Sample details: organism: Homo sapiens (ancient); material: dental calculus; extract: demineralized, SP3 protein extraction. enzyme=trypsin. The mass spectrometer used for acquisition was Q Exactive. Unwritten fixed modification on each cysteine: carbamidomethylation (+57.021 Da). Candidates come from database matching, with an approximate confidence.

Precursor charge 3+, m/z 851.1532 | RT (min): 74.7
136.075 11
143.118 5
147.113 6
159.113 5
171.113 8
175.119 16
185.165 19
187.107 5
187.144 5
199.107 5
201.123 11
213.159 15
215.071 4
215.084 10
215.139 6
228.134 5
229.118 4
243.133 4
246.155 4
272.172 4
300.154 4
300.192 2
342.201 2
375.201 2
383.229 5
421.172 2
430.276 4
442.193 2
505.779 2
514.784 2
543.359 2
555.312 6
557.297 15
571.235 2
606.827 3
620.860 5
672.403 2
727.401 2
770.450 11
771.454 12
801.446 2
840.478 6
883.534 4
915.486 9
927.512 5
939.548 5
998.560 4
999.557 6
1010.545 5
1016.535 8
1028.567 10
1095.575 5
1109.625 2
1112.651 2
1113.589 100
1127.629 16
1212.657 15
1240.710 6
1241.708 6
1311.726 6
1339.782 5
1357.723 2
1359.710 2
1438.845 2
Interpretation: VISTPDSKVTVLVVPTNEELAIAR
Est. probability: 99%
Modifications: none
Chemical formula: C113H195N29O37
Monoisotopic mass: 2550.4269 Da
Peak assignments: 175.12 = y1+; 246.16 = y2+; 430.28 = y4+; 543.36 = y5+; 672.40 = y6+; 801.45 = y7+; 915.49 = y8+; 1016.54 = y9+; 1113.59 = y10+; 557.30 = y10++; 1212.66 = y11+; 606.83 = y11++; 1311.73 = y12+; 213.16 = b2+; 300.19 = b3+; 927.51 = b9+; 1028.57 = b10+; 514.78 = b10++; 1127.63 = b11+; 1240.71 = b12+; 620.86 = b12++; 1339.78 = b13+; 1438.85 = b14+; 1095.58 = y10-H2O+; 383.23 = b4-H2O+; 1010.55 = b10-H2O+; 505.78 = b10-H2O++; 1109.63 = b11-H2O+; 555.31 = b11-H2O++; 185.17 = a2+; 171.11 = int TP-CO; 199.11 = int TP; 201.12 = int IS; 215.14 = int EL-CO; 243.13 = int EL; 442.19 = int PTNE; 571.24 = int PTNEE; 1241.71 = b12+ iso1